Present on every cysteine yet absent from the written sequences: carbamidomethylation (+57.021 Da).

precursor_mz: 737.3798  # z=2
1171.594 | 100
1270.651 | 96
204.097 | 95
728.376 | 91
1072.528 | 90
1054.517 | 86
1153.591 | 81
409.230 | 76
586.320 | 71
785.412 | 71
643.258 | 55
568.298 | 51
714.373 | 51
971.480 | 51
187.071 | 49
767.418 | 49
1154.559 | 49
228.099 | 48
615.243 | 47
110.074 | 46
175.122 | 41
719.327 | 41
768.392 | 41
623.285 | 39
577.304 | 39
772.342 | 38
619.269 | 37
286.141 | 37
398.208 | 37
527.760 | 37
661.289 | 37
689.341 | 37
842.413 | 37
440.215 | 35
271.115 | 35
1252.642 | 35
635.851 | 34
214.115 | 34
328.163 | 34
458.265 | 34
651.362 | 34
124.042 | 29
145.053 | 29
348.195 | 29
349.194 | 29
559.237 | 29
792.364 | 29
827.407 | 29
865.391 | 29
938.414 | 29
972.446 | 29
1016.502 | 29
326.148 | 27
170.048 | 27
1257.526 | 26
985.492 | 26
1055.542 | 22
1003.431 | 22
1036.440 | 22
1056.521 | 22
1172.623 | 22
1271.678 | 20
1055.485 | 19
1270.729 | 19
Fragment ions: y2-NH3 (187.071); y2 (204.097); b3-H2O (228.099); y3-NH3 (286.141); int QQA (328.163); b5 (458.265); b6-H2O (568.298); b6 (586.320); y7 (689.341); b7 (714.373); prec-H2O++ (728.376); b8-H2O (767.418); b8-NH3 (768.392); b8 (785.412); b10 (971.480); y10 (1016.502); b11-H2O (1054.517); b11-NH3 (1055.485); b11 (1072.528); b12-H2O (1153.591); b12-NH3 (1154.559); b12 (1171.594); b13-H2O (1252.642); b13 (1270.651)
Proposed sequence: TGSVLQQAGETVVNA
Confidence in the match: high, 99%
Other candidates: n/a
Elemental formula: C61H104N18O24; Calculated mass: 1472.7471 Da; Share of listed intensity explained: 51%; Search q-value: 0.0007; Specificity: one end was not made by the enzyme; Order not fixed by the main ion series: T1-L5, G9-E10, N14-A15

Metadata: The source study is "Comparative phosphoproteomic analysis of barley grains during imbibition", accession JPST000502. Experimental condition: organism: Hordeum vulgare; strain: Golden Promise; material: embryo; extract: phosphopeptide enrichment (HAMMOC, titania). Digested with trypsin. Analysis was carried out on TripleTOF 5600.